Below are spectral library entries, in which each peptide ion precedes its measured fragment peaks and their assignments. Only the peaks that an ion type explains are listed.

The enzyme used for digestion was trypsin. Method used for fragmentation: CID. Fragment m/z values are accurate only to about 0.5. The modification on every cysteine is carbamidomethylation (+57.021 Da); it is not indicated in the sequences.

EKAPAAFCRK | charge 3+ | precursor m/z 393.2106
<peaks>
• 129.06/815 [y1-H2O]
• 240.16/1542 [b2-H2O or b5-H2O(2+)]
• 303.15/305 [y2]
• 305.67/1443 [y4(2+)]
• 311.20/955 [b3-H2O]
• 341.18/901 [y5(2+)]
• 377.04/643 [y6(2+)]
• 425.44/4294 [y7(2+)]
• 445.38/326 [y3-H2O]
• 460.92/10000 [y8(2+)]
• 463.35/1070 [y3]
• 464.47/341 [y3+i]
• 516.30/1020 [b9(2+)]
• 550.38/1177 [b6-H2O]
• 610.50/1242 [y4]
• 611.37/173 [y4+i]
• 681.31/712 [y5]
• 752.45/292 [y6]
• 753.56/165 [y6+i]
</peaks>
Posterior probability: 99%

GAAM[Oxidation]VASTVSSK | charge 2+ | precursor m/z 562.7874
<peaks>
• 321.24/3390 [y3]
• 347.07/2703 [b4]
• 446.26/4534 [b5]
• 463.27/2488 [y9(2+)]
• 498.80/4461 [y10(2+)]
• 517.21/4517 [b6]
• 604.30/1287 [b7]
• 608.35/7017 [y6]
• 679.38/10000 [y7]
• 778.56/5258 [y8]
• 786.38/2416 [b9-H2O]
• 891.38/1320 [b10]
• 925.55/1695 [y9]
</peaks>
Posterior probability: 99%

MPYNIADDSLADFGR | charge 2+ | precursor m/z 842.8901
<peaks>
• 379.24/2091 [y3]
• 392.27/1299 [b3]
• 488.12/606 [b4-H2O]
• 489.17/610 [b4-NH3]
• 494.18/677 [y4]
• 506.36/1004 [b4]
• 565.37/1033 [y5]
• 602.29/781 [b5-NH3]
• 619.45/1270 [b5]
• 673.42/355 [b6-NH3]
• 678.43/560 [y6]
• 690.30/193 [b6]
• 765.51/1614 [y7]
• 777.41/1199 [y14(2+) or a7]
• 805.46/682 [b7]
• 880.48/1992 [y8]
• 881.68/330 [y8+i]
• 903.48/298 [b8-NH3]
• 920.39/1031 [b8]
• 995.44/3662 [y9]
• 996.61/419 [y9+i]
• 1048.51/320 [y10-H2O]
• 1066.57/10000 [y10]
• 1067.70/566 [y10+i]
• 1120.51/376 [b10]
• 1179.64/1553 [y11]
• 1180.52/195 [y11+i]
• 1191.48/334 [b11]
• 1276.56/247 [y12-NH3]
• 1293.57/2318 [y12]
• 1306.44/1219 [b12]
• 1307.48/327 [b12+i]
</peaks>
Posterior probability: 99%

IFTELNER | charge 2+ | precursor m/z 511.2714
<peaks>
• 261.06/1199 [b2]
• 362.14/213 [b3]
• 372.28/1143 [y6-H2O(2+)]
• 418.42/409 [y3]
• 502.27/10000 [precursor-H2O(2+)]
• 531.47/586 [y4]
• 604.49/211 [b5]
• 660.42/540 [y5]
• 743.43/341 [y6-H2O]
• 761.48/5571 [y6]
• 908.53/221 [y7]
</peaks>
Posterior probability: 99%

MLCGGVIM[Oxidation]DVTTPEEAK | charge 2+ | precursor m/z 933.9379
<peaks>
• 458.33/2070 [y4-H2O]
• 573.32/10000 [y5]
• 674.27/7713 [y6]
• 731.50/3136 [b7]
• 775.58/9542 [y7]
• 812.00/4506 [y15(2+)]
• 860.41/4022 [b8-H2O]
• 878.42/3640 [b8]
• 989.42/3184 [y9]
• 1074.47/2542 [b10-H2O]
• 1092.75/1889 [b10]
• 1136.62/9598 [y10]
• 1175.58/3146 [b11-H2O]
• 1193.58/5527 [b11]
• 1249.63/8059 [y11]
• 1276.64/4840 [b12-H2O]
• 1462.62/3248 [y14]
• 1720.84/2155 [b16]
</peaks>
Posterior probability: 99%